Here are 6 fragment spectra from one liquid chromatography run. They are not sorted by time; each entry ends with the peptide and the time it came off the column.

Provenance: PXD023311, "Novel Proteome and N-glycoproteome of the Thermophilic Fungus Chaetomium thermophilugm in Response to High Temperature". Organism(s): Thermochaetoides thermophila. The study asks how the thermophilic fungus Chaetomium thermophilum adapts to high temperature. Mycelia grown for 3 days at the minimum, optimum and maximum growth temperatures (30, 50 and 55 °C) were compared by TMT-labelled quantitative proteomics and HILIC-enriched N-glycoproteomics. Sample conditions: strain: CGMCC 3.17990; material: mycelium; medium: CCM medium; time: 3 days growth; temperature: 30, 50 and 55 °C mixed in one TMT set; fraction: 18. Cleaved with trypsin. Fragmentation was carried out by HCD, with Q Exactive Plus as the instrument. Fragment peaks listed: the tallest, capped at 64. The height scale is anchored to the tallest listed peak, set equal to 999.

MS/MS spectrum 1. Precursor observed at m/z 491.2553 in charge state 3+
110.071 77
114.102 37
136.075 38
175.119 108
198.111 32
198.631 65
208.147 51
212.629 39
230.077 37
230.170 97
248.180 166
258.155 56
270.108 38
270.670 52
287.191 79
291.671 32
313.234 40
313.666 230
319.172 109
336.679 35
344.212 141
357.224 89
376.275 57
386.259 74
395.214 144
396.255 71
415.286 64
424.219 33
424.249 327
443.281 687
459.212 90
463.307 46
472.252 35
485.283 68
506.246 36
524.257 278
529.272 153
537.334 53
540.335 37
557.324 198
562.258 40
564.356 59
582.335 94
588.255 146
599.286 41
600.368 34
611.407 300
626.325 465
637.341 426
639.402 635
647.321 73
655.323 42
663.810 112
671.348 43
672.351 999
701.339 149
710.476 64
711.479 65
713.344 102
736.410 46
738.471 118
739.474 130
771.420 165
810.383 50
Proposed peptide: [TMT6plex]-GGVNDVLEHM[Oxidation]R
Match probability: 0.99
Next best: none in contention
Assigned peaks:
110.071 77 Imm-H
114.102 37 unknown
136.075 38 unknown
175.119 108 y1
198.111 32 unknown
198.631 65 unknown
208.147 51 unknown
212.629 39 unknown
230.077 37 unknown
230.170 97 whole tag
248.180 166 unknown
258.155 56 y2-CH4SO
270.108 38 unknown
270.670 52 unknown
287.191 79 b1
291.671 32 unknown
313.234 40 unknown
313.666 230 unknown
319.172 109 unknown
336.679 35 unknown
344.212 141 b2
357.224 89 unknown
376.275 57 unknown
386.259 74 unknown
395.214 144 y3-CH4SO
396.255 71 unknown
415.286 64 a3
424.219 33 unknown
424.249 327 unknown
443.281 687 b3
459.212 90 y3
463.307 46 unknown
472.252 35 unknown
485.283 68 unknown
506.246 36 unknown
524.257 278 y4-CH4SO
529.272 153 unknown
537.334 53 unknown
540.335 37 unknown
557.324 198 b4
562.258 40 unknown
564.356 59 unknown
582.335 94 unknown
588.255 146 y4
599.286 41 unknown
600.368 34 unknown
611.407 300 unknown
626.325 465 unknown
637.341 426 y5-CH4SO
639.402 635 unknown
647.321 73 unknown
655.323 42 b5-NH3
663.810 112 unknown
671.348 43 unknown
672.351 999 b5
701.339 149 y5
710.476 64 unknown
711.479 65 unknown
713.344 102 unknown
736.410 46 y6-CH4SO
738.471 118 unknown
739.474 130 unknown
771.420 165 b6
810.383 50 unknown
RT: 12.9 min

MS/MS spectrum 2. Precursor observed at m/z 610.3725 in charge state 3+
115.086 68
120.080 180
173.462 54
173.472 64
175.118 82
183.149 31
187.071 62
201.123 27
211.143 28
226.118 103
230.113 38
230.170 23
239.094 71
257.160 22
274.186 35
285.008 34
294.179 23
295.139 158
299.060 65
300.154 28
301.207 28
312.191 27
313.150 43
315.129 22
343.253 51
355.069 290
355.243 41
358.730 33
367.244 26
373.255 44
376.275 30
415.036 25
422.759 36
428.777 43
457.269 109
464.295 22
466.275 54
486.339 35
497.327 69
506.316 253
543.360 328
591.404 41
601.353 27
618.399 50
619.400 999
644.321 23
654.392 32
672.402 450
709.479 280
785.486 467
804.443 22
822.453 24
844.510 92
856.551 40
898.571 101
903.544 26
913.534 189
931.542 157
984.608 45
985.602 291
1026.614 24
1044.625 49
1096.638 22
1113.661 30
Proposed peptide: [TMT6plex]-LYLPQSLLEGLVVR
Match probability: 0.99
Next best: none in contention
Assigned peaks:
115.086 68 unknown
120.080 180 unknown
173.462 54 unknown
173.472 64 unknown
175.118 82 y1
183.149 31 int. LP-CO
187.071 62 int. EG
201.123 27 int. SL
211.143 28 int. LP
226.118 103 int. PQ
230.113 38 unknown
230.170 23 whole tag
239.094 71 unknown
257.160 22 y2-NH3
274.186 35 y2
285.008 34 unknown
294.179 23 unknown
295.139 158 int. PQS-H2O
299.060 65 unknown
300.154 28 int. LEG
301.207 28 unknown
312.191 27 unknown
313.150 43 int. PQS
315.129 22 unknown
343.253 51 b1
355.069 290 unknown
355.243 41 y3-H2O
358.730 33 unknown
367.244 26 unknown
373.255 44 y3
376.275 30 unknown
415.036 25 unknown
422.759 36 unknown
428.777 43 unknown
457.269 109 unknown
464.295 22 unknown
466.275 54 unknown
486.339 35 y4
497.327 69 unknown
506.316 253 b2
543.360 328 y5
591.404 41 a3
601.353 27 unknown
618.399 50 unknown
619.400 999 b3
644.321 23 unknown
654.392 32 y6-H2O
672.402 450 y6
709.479 280 unknown
785.486 467 y7
804.443 22 unknown
822.453 24 unknown
844.510 92 b5
856.551 40 unknown
898.571 101 y8
903.544 26 a6
913.534 189 b6-H2O
931.542 157 b6
984.608 45 unknown
985.602 291 y9
1026.614 24 b7-H2O
1044.625 49 b7
1096.638 22 y10-NH3
1113.661 30 y10
RT: 35.9 min

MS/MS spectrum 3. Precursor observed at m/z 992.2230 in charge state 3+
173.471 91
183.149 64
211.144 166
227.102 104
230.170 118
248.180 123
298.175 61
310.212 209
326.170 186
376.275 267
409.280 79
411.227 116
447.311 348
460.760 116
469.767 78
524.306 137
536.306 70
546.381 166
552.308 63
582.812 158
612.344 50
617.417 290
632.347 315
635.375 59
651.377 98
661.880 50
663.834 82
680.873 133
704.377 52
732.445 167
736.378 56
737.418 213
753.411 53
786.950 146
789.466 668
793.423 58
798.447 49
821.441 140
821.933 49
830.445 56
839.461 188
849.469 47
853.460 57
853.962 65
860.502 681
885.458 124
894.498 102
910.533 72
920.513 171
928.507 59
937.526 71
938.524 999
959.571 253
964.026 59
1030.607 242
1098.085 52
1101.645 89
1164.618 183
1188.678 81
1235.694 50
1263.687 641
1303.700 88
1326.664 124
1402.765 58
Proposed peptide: [TMT6plex]-GHQVSTVPEVPLVVDSAAVAGDAVAK[TMT6plex]
Match probability: 0.99
Next best: none in contention
Assigned peaks:
173.471 91 unknown
183.149 64 int. PL-CO
211.144 166 int. PL
227.102 104 int. PE
230.170 118 whole tag
248.180 123 unknown
298.175 61 int. TVP
310.212 209 int. VPL
326.170 186 int. VPE
376.275 267 y1
409.280 79 int. VPLV
411.227 116 b6-H2O 2+
447.311 348 y2
460.760 116 b7-H2O 2+
469.767 78 b7 2+
524.306 137 int. PLVVD
536.306 70 int. PEVPL
546.381 166 y3
552.308 63 b3
582.812 158 b9 2+
612.344 50 unknown
617.417 290 y4
632.347 315 b10 2+
635.375 59 int. PEVPLV
651.377 98 b4
661.880 50 unknown
663.834 82 unknown
680.873 133 b11 2+
704.377 52 unknown
732.445 167 y5
736.378 56 unknown
737.418 213 b12 2+
753.411 53 unknown
786.950 146 b13 2+
789.466 668 y6
793.423 58 unknown
798.447 49 unknown
821.441 140 b6-H2O
821.933 49 unknown
830.445 56 unknown
839.461 188 b6
849.469 47 unknown
853.460 57 unknown
853.962 65 unknown
860.502 681 y7
885.458 124 unknown
894.498 102 unknown
910.533 72 a7
920.513 171 b7-H2O
928.507 59 b16-H2O 2+
937.526 71 unknown
938.524 999 b7
959.571 253 y8
964.026 59 b17-H2O 2+
1030.607 242 y9
1098.085 52 unknown
1101.645 89 y10
1164.618 183 b9
1188.678 81 y11
1235.694 50 a10
1263.687 641 b10
1303.700 88 y12
1326.664 124 unknown
1402.765 58 y13
RT: 27.7 min

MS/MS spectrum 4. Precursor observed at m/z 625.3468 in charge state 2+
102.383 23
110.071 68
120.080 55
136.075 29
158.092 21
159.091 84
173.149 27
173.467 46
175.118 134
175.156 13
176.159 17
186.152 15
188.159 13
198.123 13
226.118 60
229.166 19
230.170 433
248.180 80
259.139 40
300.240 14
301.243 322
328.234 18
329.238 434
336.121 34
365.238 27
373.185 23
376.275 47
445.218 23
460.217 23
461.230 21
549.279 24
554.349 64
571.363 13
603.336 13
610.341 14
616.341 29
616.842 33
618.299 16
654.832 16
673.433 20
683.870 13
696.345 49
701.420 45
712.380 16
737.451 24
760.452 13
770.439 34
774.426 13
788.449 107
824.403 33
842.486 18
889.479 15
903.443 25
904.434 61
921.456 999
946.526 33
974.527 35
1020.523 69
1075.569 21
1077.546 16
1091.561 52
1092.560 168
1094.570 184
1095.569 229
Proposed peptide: [TMT6plex]-VPQFSWTR
Match probability: 0.99
Next best: none in contention
Assigned peaks:
102.383 23 unknown
110.071 68 unknown
120.080 55 Imm-F
136.075 29 unknown
158.092 21 y1-NH3
159.091 84 Imm-W
173.149 27 unknown
173.467 46 unknown
175.118 134 y1
175.156 13 unknown
176.159 17 unknown
186.152 15 unknown
188.159 13 unknown
198.123 13 int. PQ-CO
226.118 60 int. PQ
229.166 19 unknown
230.170 433 whole tag
248.180 80 unknown
259.139 40 y2-NH3
300.240 14 unknown
301.243 322 a1
328.234 18 unknown
329.238 434 b1
336.121 34 unknown
365.238 27 unknown
373.185 23 int. PQF
376.275 47 unknown
445.218 23 y3-NH3
460.217 23 int. PQFS
461.230 21 y7 2+
549.279 24 y4
554.349 64 b3
571.363 13 unknown
603.336 13 unknown
610.341 14 unknown
616.341 29 p-H2O 2+
616.842 33 p-H2O 2+ M+1
618.299 16 unknown
654.832 16 unknown
673.433 20 unknown
683.870 13 unknown
696.345 49 y5
701.420 45 b4
712.380 16 unknown
737.451 24 unknown
760.452 13 a5
770.439 34 b5-H2O
774.426 13 unknown
788.449 107 b5
824.403 33 y6
842.486 18 unknown
889.479 15 unknown
903.443 25 y7-H2O
904.434 61 y7-NH3
921.456 999 y7
946.526 33 a6
974.527 35 b6
1020.523 69 unknown
1075.569 21 b7
1077.546 16 unknown
1091.561 52 unknown
1092.560 168 unknown
1094.570 184 unknown
1095.569 229 unknown
RT: 25.3 min

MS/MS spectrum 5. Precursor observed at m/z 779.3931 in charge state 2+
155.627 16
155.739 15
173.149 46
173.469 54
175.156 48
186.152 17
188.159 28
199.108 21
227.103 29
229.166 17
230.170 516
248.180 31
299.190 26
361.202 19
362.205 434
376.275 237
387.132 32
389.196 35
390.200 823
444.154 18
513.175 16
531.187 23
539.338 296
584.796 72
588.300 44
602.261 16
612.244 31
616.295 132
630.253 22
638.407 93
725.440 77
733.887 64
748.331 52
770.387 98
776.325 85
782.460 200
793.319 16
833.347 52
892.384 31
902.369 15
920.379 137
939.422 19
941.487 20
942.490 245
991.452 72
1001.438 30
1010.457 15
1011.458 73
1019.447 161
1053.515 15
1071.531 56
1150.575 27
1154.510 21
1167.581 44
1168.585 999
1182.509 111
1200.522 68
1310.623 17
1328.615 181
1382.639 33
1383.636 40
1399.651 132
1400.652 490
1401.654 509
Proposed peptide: [TMT6plex]-C[Carbamidomethyl]PEC[Carbamidomethyl]GSVYK[TMT6plex]
Match probability: 0.99
Next best: none in contention
Assigned peaks:
155.627 16 unknown
155.739 15 unknown
173.149 46 unknown
173.469 54 unknown
175.156 48 unknown
186.152 17 unknown
188.159 28 unknown
199.108 21 int. PE-CO
227.103 29 int. PE
229.166 17 unknown
230.170 516 whole tag
248.180 31 unknown
299.190 26 unknown
361.202 19 unknown
362.205 434 a1
376.275 237 y1
387.132 32 int. PEC[Carbamidomethyl]
389.196 35 unknown
390.200 823 b1
444.154 18 int. PEC[Carbamidomethyl]G
513.175 16 unknown
531.187 23 int. PEC[Carbamidomethyl]GS
539.338 296 y2
584.796 72 y8 2+
588.300 44 a3
602.261 16 unknown
612.244 31 unknown
616.295 132 b3
630.253 22 int. PEC[Carbamidomethyl]GSV
638.407 93 y3
725.440 77 y4
733.887 64 unknown
748.331 52 a4
770.387 98 p-H2O 2+
776.325 85 b4
782.460 200 y5
793.319 16 unknown
833.347 52 b5
892.384 31 a6
902.369 15 b6-H2O
920.379 137 b6
939.422 19 unknown
941.487 20 unknown
942.490 245 y6
991.452 72 a7
1001.438 30 b7-H2O
1010.457 15 unknown
1011.458 73 unknown
1019.447 161 b7
1053.515 15 y7-H2O
1071.531 56 y7
1150.575 27 y8-H2O
1154.510 21 a8
1167.581 44 unknown
1168.585 999 y8
1182.509 111 b8
1200.522 68 unknown
1310.623 17 unknown
1328.615 181 unknown
1382.639 33 unknown
1383.636 40 unknown
1399.651 132 unknown
1400.652 490 unknown
1401.654 509 unknown
RT: 13.8 min

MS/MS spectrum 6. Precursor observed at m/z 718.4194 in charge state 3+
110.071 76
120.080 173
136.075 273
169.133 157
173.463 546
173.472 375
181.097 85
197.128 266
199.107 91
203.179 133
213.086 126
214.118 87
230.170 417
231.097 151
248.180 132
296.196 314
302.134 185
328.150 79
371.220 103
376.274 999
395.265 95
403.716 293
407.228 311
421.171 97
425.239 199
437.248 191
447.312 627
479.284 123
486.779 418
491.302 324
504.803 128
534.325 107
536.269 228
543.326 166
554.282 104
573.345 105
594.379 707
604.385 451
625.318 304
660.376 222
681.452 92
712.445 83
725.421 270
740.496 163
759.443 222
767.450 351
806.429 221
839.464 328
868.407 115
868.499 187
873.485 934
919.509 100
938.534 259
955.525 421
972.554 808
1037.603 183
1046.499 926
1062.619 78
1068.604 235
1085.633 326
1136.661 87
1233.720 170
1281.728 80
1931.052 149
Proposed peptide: [TMT6plex]-TIESVNVIISTYLDK[TMT6plex]
Match probability: 0.99
Next best: none in contention
Assigned peaks:
110.071 76 unknown
120.080 173 unknown
136.075 273 Imm-Y
169.133 157 unknown
173.463 546 unknown
173.472 375 unknown
181.097 85 unknown
197.128 266 unknown
199.107 91 unknown
203.179 133 unknown
213.086 126 unknown
214.118 87 unknown
230.170 417 whole tag
231.097 151 unknown
248.180 132 unknown
296.196 314 unknown
302.134 185 unknown
328.150 79 unknown
371.220 103 unknown
376.274 999 y1
395.265 95 unknown
403.716 293 unknown
407.228 311 unknown
421.171 97 unknown
425.239 199 unknown
437.248 191 unknown
447.312 627 unknown
479.284 123 unknown
486.779 418 unknown
491.302 324 y2
504.803 128 unknown
534.325 107 unknown
536.269 228 unknown
543.326 166 unknown
554.282 104 unknown
573.345 105 b3
594.379 707 unknown
604.385 451 y3
625.318 304 unknown
660.376 222 b4
681.452 92 unknown
712.445 83 unknown
725.421 270 unknown
740.496 163 unknown
759.443 222 b5
767.450 351 y4
806.429 221 unknown
839.464 328 unknown
868.407 115 unknown
868.499 187 y5
873.485 934 b6
919.509 100 unknown
938.534 259 unknown
955.525 421 y6
972.554 808 b7
1037.603 183 unknown
1046.499 926 unknown
1062.619 78 unknown
1068.604 235 y7
1085.633 326 b8
1136.661 87 unknown
1233.720 170 unknown
1281.728 80 unknown
1931.052 149 unknown
RT: 37.8 min